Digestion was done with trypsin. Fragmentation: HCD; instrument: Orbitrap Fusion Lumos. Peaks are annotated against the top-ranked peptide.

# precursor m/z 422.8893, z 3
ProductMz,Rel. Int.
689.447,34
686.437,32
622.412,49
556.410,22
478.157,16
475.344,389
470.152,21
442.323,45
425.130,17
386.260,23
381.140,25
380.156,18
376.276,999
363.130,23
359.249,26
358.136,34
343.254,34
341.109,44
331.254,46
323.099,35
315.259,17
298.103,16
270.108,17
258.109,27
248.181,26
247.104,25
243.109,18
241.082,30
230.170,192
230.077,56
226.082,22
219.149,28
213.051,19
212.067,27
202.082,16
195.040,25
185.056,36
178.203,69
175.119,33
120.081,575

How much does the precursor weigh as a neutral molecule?
1265.646 Da, found by subtracting 1.00728 from the m/z and multiplying the difference by 3.

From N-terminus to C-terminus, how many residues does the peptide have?
Number of residues: 9.

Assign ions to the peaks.
376.276 (y_1) | 475.344 (y_2) | 622.412 (y_3) | 230.077 (b_2) | 358.136 (b_3) | 359.249 (y_1-NH3) | 212.067 (b_2-H2O) | 213.051 (b_2-NH3) | 341.109 (b_3-NH3) | 470.152 (b_4-NH3) | 202.082 (a_2) | 243.109 (internal-NQ) | 258.109 (internal-QE) | 120.081 (imm F) | 230.170 (tag ion)

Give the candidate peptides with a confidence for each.
DNQEGTFVK(+229.16)
Conf.: confident, 99%

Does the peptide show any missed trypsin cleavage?
Missed sites: 0.

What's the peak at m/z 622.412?
The identity of the m/z 622.412 peak is y_3: the last 3 residues (FVK), charge 1+.

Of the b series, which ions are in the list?
b2 and b3.

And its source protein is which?
Bleomycin hydrolase (Blmh, Q8R016), residues 383 to 391.